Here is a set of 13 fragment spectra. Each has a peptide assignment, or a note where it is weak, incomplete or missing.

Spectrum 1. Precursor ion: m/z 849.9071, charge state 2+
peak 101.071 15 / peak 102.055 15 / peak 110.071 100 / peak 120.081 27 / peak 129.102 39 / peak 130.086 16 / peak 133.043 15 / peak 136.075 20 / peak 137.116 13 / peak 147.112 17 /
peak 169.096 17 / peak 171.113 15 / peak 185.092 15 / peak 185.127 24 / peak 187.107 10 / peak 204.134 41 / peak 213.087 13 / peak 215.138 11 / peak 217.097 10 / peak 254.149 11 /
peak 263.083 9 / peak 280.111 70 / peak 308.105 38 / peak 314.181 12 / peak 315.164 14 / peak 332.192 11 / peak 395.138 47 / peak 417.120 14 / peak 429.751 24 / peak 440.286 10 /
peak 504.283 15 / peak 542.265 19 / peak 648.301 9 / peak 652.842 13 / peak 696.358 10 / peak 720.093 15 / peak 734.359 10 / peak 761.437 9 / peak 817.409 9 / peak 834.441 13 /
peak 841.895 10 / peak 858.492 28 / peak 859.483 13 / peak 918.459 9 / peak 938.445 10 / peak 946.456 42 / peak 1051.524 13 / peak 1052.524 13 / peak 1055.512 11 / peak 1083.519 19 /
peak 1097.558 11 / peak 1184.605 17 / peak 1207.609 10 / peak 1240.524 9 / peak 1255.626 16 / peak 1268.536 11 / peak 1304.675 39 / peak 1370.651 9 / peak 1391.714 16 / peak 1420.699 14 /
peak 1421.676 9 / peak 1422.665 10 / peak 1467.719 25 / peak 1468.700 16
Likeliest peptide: C[+57.0215]FSPGVIEVQEVQGK with a sodium ion in place of a proton (+21.982 Da) (unlocalised), 90%
Observed mass: 1697.800 Da
Assignments: 101.071 [Imm-Q]; 102.055 [Imm-E]; 120.081 [Imm-F]; 129.102 [y1-H2O]; 130.086 [y1-NH3]; 133.043 [a1]; 147.112 [y1]; 187.107 [y2-NH3]; 204.134 [y2]; 254.149 [int. PGV]; 280.111 [a2]; 308.105 [b2]; 314.181 [y3-H2O]; 315.164 [y3-NH3]; 332.192 [y3]; 395.138 [b3]; 652.842 [y12(2+)]; 696.358 [y13(2+)]; 938.445 [y8]; 1051.524 [y9]; 1052.524 [y9 isotope]; 1207.609 [y11]; 1268.536 [b11]; 1304.675 [y12]; 1391.714 [y13]

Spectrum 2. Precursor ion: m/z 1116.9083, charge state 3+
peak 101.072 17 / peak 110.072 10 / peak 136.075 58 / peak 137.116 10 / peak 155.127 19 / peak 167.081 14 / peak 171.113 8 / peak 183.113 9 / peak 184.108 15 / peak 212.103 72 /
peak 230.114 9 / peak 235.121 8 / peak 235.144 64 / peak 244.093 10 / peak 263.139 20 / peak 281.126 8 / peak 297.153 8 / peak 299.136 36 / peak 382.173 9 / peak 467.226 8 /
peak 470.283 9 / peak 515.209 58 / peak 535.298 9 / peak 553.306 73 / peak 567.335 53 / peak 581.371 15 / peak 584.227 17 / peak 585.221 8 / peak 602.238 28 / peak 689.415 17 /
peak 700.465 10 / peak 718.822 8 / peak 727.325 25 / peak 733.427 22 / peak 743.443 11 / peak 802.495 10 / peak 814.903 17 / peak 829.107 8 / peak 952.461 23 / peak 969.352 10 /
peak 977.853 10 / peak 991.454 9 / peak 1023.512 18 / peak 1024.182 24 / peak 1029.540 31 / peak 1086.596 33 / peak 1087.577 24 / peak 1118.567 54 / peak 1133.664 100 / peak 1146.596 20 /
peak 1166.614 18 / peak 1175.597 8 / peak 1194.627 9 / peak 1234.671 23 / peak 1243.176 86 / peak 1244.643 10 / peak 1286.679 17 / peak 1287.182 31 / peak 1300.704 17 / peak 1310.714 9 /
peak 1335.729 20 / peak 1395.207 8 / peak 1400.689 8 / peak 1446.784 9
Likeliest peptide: YVPNSTDSPGPSQISNAAVQTTPPHLK[+8.0142]PATEK[+8.0142], 90%
Mass error: +1.9 ppm
Matched intensity: 59%
Observed mass: 3347.703 Da
Assignments: 101.072 [Imm-Q]; 110.072 [Imm-H]; 136.075 [Imm-Y]; 137.116 [y1-H2O]; 155.127 [y1]; 171.113 [int. AV]; 184.108 [y3-H2O(2+)]; 212.103 [int. PN]; 230.114 [int. QT]; 235.144 [a2]; 263.139 [b2]; 281.126 [int. PNS-H2O]; 299.136 [int. PNS]; 467.226 [int. PGPSQ]; 470.283 [y8(2+)]; 515.209 [int. PNSTD]; 535.298 [y5-H2O]; 553.306 [y5]; 567.335 [y10(2+)]; 602.238 [int. PNSTDS]; 689.415 [y6]; 802.495 [y7]; 1133.664 [y10]; 1243.176 [y24(2+)]; 1286.679 [y25(2+)]; 1287.182 [y25(2+) isotope]; 1446.784 [y13-NH3]

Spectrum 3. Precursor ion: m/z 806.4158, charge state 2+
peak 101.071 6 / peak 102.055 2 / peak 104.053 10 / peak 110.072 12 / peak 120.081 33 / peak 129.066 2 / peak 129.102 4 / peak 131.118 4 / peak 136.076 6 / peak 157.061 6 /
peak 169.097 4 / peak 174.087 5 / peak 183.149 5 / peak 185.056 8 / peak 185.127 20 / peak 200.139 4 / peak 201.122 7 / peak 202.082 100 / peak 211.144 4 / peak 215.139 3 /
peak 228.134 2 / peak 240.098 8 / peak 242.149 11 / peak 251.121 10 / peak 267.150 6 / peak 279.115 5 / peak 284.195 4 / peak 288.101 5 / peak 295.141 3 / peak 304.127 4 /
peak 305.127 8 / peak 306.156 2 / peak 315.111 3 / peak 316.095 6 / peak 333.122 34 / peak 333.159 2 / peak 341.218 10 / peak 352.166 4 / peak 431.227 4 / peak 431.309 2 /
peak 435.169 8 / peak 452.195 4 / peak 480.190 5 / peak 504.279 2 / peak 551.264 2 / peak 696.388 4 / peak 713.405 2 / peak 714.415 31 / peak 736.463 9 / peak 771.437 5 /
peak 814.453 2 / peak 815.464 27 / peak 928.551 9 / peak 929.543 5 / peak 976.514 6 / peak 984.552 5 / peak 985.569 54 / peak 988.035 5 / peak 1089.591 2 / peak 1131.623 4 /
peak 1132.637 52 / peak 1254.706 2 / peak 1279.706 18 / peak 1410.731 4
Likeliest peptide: SNMFFGLTPLYGVR[+10.0083], 99%
Mass error: +1.0 ppm
Matched intensity: 77%
Observed mass: 1610.817 Da
Assignments: 104.053 [Imm-M]; 120.081 [Imm-F]; 136.076 [Imm-Y]; 174.087 [a2]; 183.149 [int. PL-CO]; 185.056 [b2-NH3]; 185.127 [y1]; 202.082 [b2]; 211.144 [int. PL]; 215.139 [int. LT]; 251.121 [int. MF-CO]; 267.150 [int. FF-CO]; 279.115 [int. MF]; 284.195 [y2]; 295.141 [int. FF]; 305.127 [a3]; 315.111 [b3-H2O]; 316.095 [b3-NH3]; 333.122 [b3]; 341.218 [y3]; 352.166 [int. FFG]; 431.227 [int. PLYG]; 452.195 [a4]; 480.190 [b4]; 504.279 [y4]; 714.415 [y6]; 815.464 [y7]; 928.551 [y8]; 985.569 [y9]; 1132.637 [y10]; 1279.706 [y11]

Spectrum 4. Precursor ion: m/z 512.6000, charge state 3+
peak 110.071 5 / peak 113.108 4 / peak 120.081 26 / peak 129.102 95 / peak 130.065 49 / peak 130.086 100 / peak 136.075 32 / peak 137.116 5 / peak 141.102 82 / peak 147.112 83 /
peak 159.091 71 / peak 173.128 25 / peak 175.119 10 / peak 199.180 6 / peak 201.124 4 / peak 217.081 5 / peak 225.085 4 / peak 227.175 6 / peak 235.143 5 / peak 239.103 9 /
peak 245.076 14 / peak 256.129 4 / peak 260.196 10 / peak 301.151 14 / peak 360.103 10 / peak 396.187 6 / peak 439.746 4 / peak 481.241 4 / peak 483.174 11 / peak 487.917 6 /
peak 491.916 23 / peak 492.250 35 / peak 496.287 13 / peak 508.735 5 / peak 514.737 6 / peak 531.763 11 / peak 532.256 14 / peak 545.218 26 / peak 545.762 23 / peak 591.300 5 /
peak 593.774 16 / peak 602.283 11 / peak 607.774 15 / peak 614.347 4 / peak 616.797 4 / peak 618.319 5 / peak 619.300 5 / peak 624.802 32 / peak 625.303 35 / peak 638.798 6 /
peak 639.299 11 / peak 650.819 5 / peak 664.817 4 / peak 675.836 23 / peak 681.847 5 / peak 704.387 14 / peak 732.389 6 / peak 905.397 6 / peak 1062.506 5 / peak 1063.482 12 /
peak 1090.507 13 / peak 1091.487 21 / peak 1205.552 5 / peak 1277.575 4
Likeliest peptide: K[+57.0215]DEDLFREWLK, 35%; or [+57.0215]-KDEDLFREWLK, 30%; or KD[+57.0215]EDLFREWLK, 5%
Observed mass: 1534.778 Da
Assignments for the leading candidate: 120.081 [Imm-F]; 129.102 [y1-H2O]; 130.086 [y1-NH3]; 147.112 [y1]; 159.091 [Imm-W]; 260.196 [y2]; 301.151 [b2]; 360.103 [int. DED]; 439.746 [y6(2+)]; 481.241 [b7(2+)]; 496.287 [y7(2+)]; 545.218 [b4]; 545.762 [b8(2+)]; 618.319 [y9(2+)]; 619.300 [int. FREW]; 638.798 [b9(2+)]; 675.836 [y10(2+)]; 1090.507 [b8]

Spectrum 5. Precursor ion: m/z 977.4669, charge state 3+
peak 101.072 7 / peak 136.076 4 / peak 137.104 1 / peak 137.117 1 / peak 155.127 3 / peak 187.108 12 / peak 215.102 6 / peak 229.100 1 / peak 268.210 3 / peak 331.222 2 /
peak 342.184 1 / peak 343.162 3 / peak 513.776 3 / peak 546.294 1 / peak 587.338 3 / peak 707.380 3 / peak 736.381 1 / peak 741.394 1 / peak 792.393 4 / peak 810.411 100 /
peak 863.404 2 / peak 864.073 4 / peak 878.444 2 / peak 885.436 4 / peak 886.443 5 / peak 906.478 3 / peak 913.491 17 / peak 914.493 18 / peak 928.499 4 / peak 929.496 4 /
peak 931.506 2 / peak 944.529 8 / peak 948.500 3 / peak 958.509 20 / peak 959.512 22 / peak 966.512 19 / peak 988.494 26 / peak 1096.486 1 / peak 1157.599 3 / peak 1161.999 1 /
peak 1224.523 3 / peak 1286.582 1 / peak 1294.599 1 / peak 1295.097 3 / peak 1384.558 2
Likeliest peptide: DVQPPK[+8.0142]QQPMIYIC[+57.0215]GEC[+57.0215]HTENEIK[+8.0142], 90%
Mass error: +1.5 ppm
Matched intensity: 18%
Observed mass: 2929.379 Da
Assignments: 101.072 [Imm-Q]; 136.076 [Imm-Y]; 137.117 [y1-H2O]; 155.127 [y1]; 187.108 [a2]; 215.102 [b2]; 268.210 [y2]; 343.162 [b3]; 513.776 [b9(2+)]; 741.394 [y6]; 878.444 [y7]; 929.496 [b8]; 1157.599 [b10]; 1224.523 [y10]; 1294.599 [y21(2+)]; 1295.097 [y21(2+) isotope]; 1384.558 [y11]

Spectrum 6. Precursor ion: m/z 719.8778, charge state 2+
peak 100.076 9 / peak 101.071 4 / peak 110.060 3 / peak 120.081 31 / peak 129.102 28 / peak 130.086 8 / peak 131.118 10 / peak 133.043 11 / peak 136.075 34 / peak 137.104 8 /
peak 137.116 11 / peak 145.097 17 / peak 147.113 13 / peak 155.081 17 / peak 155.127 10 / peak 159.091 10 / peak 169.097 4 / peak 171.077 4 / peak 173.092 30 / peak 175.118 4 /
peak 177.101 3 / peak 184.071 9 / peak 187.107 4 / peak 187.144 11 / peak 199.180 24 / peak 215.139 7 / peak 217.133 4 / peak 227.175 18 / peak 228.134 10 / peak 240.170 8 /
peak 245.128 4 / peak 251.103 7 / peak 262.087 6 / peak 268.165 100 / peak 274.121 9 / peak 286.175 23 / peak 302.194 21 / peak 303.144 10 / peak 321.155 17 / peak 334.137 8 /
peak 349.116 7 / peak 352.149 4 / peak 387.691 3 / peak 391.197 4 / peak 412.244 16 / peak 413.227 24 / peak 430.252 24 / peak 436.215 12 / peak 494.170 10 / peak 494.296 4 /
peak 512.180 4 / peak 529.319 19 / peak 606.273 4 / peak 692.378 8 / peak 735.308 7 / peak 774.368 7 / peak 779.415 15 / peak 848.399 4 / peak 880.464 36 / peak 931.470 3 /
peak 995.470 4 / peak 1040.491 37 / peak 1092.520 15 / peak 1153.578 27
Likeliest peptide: ATILC[+57.0215]TSYVQFK[+8.0142], 99%
Mass error: -0.5 ppm
Matched intensity: 73%
Observed mass: 1437.741 Da
Assignments: 101.071 [Imm-Q]; 120.081 [Imm-F]; 133.043 [Imm-C(cam)]; 136.075 [Imm-Y]; 137.116 [y1-H2O]; 145.097 [a2]; 155.081 [b2-H2O]; 155.127 [y1]; 173.092 [b2]; 187.144 [int. TI-CO]; 199.180 [int. IL-CO]; 215.139 [int. TI]; 227.175 [int. IL]; 228.134 [int. VQ]; 251.103 [int. SY]; 268.165 [b3-H2O]; 274.121 [int. LC[+57.0215]]; 286.175 [b3]; 302.194 [y2]; 334.137 [int. TSY-H2O]; 349.116 [int. C[+57.0215]TS]; 352.149 [int. TSY]; 391.197 [int. YVQ]; 412.244 [y3-H2O]; 413.227 [y3-NH3]; 430.252 [y3]; 512.180 [int. C[+57.0215]TSY]; 529.319 [y4]; 692.378 [y5]; 779.415 [y6]; 880.464 [y7]; 1040.491 [y8]; 1153.578 [y9]

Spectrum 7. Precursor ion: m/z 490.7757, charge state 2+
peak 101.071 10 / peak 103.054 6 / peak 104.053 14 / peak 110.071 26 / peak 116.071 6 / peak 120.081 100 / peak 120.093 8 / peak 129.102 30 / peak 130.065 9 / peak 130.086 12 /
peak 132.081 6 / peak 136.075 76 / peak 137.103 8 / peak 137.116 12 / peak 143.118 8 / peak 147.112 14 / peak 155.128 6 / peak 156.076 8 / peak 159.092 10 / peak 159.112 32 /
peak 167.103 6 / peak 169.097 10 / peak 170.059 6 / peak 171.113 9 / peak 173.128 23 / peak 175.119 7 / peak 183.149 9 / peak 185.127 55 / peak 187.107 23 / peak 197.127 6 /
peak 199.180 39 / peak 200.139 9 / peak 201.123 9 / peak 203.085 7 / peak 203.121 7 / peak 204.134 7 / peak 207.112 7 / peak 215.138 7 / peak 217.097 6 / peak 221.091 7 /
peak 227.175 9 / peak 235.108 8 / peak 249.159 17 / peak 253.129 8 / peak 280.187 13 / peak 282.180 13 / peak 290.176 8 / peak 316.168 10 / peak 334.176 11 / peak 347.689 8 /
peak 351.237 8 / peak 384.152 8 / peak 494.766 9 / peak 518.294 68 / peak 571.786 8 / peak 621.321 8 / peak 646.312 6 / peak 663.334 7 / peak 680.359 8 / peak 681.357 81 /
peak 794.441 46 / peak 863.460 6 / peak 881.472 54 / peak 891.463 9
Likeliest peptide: VSLYGYLR[+10.0083], 99%
Mass error: +0.2 ppm
Matched intensity: 48%
Observed mass: 979.537 Da
Assignments: 136.075 [Imm-Y]; 159.112 [a2]; 169.097 [b2-H2O]; 173.128 [int. SL-CO]; 185.127 [y1]; 187.107 [b2]; 201.123 [int. SL]; 221.091 [int. YG]; 282.180 [b3-H2O]; 334.176 [int. LYG]; 384.152 [int. YGY]; 518.294 [y4]; 681.357 [y5]; 794.441 [y6]; 863.460 [y7-H2O]; 881.472 [y7]

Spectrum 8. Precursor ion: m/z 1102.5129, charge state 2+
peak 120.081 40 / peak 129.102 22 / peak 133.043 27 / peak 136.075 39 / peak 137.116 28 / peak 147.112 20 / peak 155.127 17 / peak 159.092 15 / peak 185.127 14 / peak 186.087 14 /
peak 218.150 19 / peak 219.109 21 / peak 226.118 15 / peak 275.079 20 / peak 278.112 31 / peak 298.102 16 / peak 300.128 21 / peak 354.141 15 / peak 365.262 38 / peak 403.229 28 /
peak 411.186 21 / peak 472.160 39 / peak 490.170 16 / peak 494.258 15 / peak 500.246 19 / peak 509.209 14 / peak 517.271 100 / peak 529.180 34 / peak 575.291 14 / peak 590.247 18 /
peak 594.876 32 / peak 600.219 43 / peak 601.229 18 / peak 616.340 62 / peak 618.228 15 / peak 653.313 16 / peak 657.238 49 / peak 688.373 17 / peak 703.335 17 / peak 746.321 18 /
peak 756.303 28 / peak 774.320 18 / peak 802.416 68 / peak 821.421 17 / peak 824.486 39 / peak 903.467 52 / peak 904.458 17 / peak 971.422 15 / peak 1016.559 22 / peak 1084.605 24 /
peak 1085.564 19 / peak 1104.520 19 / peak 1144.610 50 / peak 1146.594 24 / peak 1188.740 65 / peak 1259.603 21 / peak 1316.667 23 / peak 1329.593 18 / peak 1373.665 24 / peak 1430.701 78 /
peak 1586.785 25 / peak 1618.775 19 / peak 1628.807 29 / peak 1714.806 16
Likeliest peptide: SGGC[+57.0215]GAGAGVGGGN[+0.9840]GALTWVNNAAK, 98%
Mass error: +1.6 ppm
Matched intensity: 56%
Observed mass: 2203.011 Da
Assignments: 129.102 [y1-H2O]; 133.043 [Imm-C(cam)]; 147.112 [y1]; 159.092 [Imm-W]; 185.127 [int. AL]; 186.087 [int. NA]; 218.150 [y2]; 275.079 [int. GGC[+57.0215]]; 300.128 [int. NNA]; 403.229 [y4]; 472.160 [b6-H2O]; 490.170 [b6]; 500.246 [y5-NH3]; 517.271 [y5]; 529.180 [b7-H2O]; 600.219 [b8-H2O]; 616.340 [y6]; 618.228 [b8]; 657.238 [b9-H2O]; 746.321 [a10]; 756.303 [b10-H2O]; 774.320 [b10]; 802.416 [y7]; 903.467 [y8]; 1016.559 [y9]; 1144.610 [y11]; 1316.667 [y13]; 1373.665 [y14]; 1430.701 [y15]; 1586.785 [y17]

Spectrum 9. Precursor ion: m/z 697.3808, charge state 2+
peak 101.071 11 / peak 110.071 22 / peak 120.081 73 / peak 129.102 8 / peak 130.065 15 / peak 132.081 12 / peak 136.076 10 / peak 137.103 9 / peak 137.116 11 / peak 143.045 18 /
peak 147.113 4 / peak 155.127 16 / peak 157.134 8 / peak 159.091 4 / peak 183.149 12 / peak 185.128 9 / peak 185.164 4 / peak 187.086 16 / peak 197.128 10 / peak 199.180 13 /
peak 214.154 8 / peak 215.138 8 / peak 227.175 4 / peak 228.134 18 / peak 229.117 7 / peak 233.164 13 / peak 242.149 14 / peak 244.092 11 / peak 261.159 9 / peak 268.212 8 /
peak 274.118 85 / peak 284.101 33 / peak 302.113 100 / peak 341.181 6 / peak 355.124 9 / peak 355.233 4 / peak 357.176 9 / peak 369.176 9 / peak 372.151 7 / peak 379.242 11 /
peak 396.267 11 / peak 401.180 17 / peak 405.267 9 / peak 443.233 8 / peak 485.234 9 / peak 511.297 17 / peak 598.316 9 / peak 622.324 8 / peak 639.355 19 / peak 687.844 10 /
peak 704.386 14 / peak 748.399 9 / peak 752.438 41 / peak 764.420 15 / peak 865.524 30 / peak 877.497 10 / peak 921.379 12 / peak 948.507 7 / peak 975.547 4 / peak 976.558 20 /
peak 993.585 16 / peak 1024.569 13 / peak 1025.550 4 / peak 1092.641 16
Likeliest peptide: DWVQILQDQIK[+8.0142], 99%
Mass error: -1.6 ppm
Matched intensity: 58%
Observed mass: 1392.747 Da
Assignments: 101.071 [Imm-Q]; 137.116 [y1-H2O]; 155.127 [y1]; 159.091 [Imm-W]; 199.180 [int. IL-CO]; 214.154 [int. QI-CO]; 227.175 [int. IL]; 228.134 [int. VQ]; 242.149 [int. QI]; 244.092 [int. QD]; 268.212 [y2]; 274.118 [a2]; 284.101 [b2-H2O]; 302.113 [b2]; 355.233 [int. QIL]; 357.176 [int. LQD]; 372.151 [int. QDQ]; 379.242 [y3-NH3]; 396.267 [y3]; 401.180 [b3]; 485.234 [int. LQDQ]; 511.297 [y4]; 622.324 [y5-NH3]; 639.355 [y5]; 752.438 [y6]; 865.524 [y7]; 976.558 [y8-NH3]; 993.585 [y8]; 1092.641 [y9]

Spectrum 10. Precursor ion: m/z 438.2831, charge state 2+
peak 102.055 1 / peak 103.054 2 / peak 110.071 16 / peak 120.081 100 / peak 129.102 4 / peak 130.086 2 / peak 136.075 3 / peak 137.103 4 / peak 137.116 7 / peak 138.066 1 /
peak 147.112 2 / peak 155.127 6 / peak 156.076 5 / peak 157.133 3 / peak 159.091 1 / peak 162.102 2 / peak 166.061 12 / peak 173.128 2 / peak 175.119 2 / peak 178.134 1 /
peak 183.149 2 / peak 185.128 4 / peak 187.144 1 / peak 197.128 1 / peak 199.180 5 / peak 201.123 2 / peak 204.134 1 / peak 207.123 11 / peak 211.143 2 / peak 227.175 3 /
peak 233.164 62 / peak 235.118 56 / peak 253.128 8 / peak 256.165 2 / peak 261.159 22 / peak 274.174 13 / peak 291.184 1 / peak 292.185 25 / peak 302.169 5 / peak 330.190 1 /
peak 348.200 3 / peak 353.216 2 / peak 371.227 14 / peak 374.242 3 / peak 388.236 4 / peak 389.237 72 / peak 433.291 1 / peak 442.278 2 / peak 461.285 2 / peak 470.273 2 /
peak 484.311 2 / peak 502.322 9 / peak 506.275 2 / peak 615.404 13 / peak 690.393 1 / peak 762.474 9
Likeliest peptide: LFLLPHK[+8.0142], 99%
Mass error: -0.4 ppm
Matched intensity: 84%
Observed mass: 874.552 Da
Assignments: 110.071 [Imm-H]; 120.081 [Imm-F]; 137.116 [y1-H2O]; 155.127 [y1]; 183.149 [int. LP-CO]; 199.180 [int. LL-CO]; 207.123 [int. PH-CO]; 211.143 [int. LP]; 227.175 [int. LL]; 233.164 [a2]; 235.118 [int. PH]; 261.159 [b2]; 274.174 [y2-H2O]; 292.185 [y2]; 348.200 [int. LPH]; 371.227 [y3-H2O]; 374.242 [b3]; 389.237 [y3]; 461.285 [int. LLPH]; 484.311 [y4-H2O]; 502.322 [y4]; 615.404 [y5]; 762.474 [y6]

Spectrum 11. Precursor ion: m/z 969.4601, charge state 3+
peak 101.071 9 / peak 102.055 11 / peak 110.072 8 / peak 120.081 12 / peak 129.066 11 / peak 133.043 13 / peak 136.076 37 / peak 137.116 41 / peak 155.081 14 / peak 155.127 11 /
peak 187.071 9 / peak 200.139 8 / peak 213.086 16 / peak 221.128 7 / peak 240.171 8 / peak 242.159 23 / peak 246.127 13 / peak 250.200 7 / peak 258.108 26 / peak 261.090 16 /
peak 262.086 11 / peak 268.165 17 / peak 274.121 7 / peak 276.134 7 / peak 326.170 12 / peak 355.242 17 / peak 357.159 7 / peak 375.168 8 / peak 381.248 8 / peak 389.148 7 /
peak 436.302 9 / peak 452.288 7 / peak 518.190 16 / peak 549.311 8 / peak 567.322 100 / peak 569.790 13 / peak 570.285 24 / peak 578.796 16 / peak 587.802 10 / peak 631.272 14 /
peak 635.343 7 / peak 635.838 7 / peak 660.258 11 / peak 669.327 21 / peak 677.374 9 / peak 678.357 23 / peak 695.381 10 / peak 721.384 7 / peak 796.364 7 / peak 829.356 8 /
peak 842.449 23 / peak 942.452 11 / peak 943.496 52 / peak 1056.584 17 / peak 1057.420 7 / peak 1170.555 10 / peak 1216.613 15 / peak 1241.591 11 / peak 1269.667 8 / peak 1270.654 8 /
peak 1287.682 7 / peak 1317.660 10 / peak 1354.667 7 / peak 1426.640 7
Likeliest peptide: AGEMELK[+8.0142]PFNGEDYTC[+57.0215]ITFQPDLSK[+8.0142], 99%
Mass error: +3.4 ppm
Matched intensity: 70%
Observed mass: 2905.358 Da
Assignments: 101.071 [a2]; 102.055 [Imm-E]; 120.081 [Imm-F]; 129.066 [b2]; 133.043 [Imm-C(cam)]; 136.076 [Imm-Y]; 137.116 [y1-H2O]; 155.127 [y1]; 187.071 [int. GE]; 213.086 [int. PD]; 242.159 [y2]; 246.127 [int. C[+57.0215]I-CO]; 250.200 [int. LK[+8.0142]]; 258.108 [b3]; 261.090 [int. EM]; 262.086 [int. TC[+57.0215]]; 274.121 [int. C[+57.0215]I]; 276.134 [int. FQ]; 326.170 [int. PDL]; 355.242 [y3]; 357.159 [int. TC[+57.0215]I-H2O]; 375.168 [int. TC[+57.0215]I]; 389.148 [b4]; 518.190 [b5]; 549.311 [y5-H2O]; 567.322 [y5]; 631.272 [b6]; 660.258 [int. PFNGED]; 677.374 [y6-H2O]; 678.357 [y6-NH3]; 695.381 [y6]; 842.449 [y7]; 943.496 [y8]; 1056.584 [y9]; 1216.613 [y10]; 1317.660 [y11]; 1426.640 [b13]

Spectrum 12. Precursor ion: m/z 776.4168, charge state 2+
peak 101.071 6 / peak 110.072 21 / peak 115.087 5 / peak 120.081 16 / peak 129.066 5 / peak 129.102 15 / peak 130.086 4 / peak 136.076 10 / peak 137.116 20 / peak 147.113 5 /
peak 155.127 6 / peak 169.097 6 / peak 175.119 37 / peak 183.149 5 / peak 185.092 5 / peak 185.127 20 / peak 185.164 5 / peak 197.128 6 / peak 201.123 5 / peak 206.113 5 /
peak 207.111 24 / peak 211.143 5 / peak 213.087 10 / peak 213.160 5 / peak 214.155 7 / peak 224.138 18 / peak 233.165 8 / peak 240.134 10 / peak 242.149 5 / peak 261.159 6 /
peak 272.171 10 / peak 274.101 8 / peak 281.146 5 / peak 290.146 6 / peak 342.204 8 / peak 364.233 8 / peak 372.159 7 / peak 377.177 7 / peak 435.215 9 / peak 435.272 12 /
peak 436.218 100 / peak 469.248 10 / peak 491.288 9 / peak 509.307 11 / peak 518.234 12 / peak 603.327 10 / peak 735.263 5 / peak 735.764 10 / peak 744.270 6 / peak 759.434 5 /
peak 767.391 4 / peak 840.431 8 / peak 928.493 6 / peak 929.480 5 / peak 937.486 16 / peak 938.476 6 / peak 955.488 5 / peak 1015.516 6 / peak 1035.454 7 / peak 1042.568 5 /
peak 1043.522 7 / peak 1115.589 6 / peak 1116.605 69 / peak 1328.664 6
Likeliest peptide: no reliable match
Observed mass: 1550.819 Da

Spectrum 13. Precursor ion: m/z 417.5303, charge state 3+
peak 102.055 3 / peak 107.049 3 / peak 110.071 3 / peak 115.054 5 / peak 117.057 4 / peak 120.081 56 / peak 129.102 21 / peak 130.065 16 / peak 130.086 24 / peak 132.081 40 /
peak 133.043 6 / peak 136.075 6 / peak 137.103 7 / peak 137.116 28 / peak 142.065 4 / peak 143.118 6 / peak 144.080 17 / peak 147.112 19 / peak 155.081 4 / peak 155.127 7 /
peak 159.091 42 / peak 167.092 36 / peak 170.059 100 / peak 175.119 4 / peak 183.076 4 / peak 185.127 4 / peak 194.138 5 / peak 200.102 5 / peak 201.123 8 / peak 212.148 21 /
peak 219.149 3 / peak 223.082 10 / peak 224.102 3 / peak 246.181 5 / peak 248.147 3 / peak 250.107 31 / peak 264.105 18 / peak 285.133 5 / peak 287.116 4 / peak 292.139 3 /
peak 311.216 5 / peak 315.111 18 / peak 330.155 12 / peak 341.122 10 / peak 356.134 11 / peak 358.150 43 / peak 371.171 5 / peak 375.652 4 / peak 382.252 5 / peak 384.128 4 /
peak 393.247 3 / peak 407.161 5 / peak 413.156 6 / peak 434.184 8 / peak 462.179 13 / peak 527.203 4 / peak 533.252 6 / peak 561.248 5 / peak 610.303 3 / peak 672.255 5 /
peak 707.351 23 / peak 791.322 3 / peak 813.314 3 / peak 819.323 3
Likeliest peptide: WYH[+57.0215]PGC[+57.0215]FVK, 70%
Observed mass: 1249.569 Da
Assignments: 110.071 [Imm-H]; 120.081 [Imm-F]; 129.102 [y1-H2O]; 130.086 [y1-NH3]; 133.043 [Imm-C(cam)]; 136.075 [Imm-Y]; 147.112 [y1]; 159.091 [Imm-W]; 246.181 [y2]; 315.111 [int. PGC[+57.0215]]; 393.247 [y3]; 462.179 [int. PGC[+57.0215]F]; 561.248 [int. PGC[+57.0215]FV]; 610.303 [y5]; 707.351 [y6]

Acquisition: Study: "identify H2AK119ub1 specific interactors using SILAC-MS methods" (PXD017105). The sample material stems from Homo sapiens. SILAC-labelled 293T nuclear extract; pull-down with biotinylated H2A or H2AK119ub1 mononucleosomes on streptavidin beads; light and heavy eluates combined, in-gel digested; nano-LC-MS/MS on Easy nLC 1000 with Q Exactive. Experimental condition: strain: HEK293T; material: nuclear extract pull-down; extract: mononucleosome pull-down, in-gel digest; bait: H2AK119ub1 mononucleosome and unmodified H2A mononucleosome mixed. The peptides come from proteins digested with trypsin. Setup: Q Exactive, HCD.